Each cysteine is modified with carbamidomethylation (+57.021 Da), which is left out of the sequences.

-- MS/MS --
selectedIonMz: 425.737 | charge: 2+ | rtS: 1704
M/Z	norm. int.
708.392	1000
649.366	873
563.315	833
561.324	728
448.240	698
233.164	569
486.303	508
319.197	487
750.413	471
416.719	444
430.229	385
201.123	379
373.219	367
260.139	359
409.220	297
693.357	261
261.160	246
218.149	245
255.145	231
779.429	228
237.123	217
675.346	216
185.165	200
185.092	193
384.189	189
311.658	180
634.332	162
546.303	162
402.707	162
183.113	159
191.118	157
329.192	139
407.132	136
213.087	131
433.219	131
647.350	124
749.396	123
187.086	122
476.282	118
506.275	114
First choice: AAFIETAK [confident, 99%]
Mods: none
Calculated mass: 849.4596 Da
Explained intensity: 33%
Bond coverage: 6 of 7
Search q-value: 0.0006
Species: Chaetomium thermophilum
Fragment assignments: 218.149: y2, 319.197: y3, 448.240: y4, 561.324: y5, 708.392: y6, 779.429: y7, 201.123: y2-NH3, 430.229: y4-H2O

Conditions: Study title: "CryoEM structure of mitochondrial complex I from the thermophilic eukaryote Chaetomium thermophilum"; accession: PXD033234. The specimen is from Thermochaetoides thermophila. Recorded for this sample: material: purified mitochondrial complex I. The digestion used trypsin. Peptides were fragmented with HCD and the spectra were recorded on Orbitrap Fusion Lumos.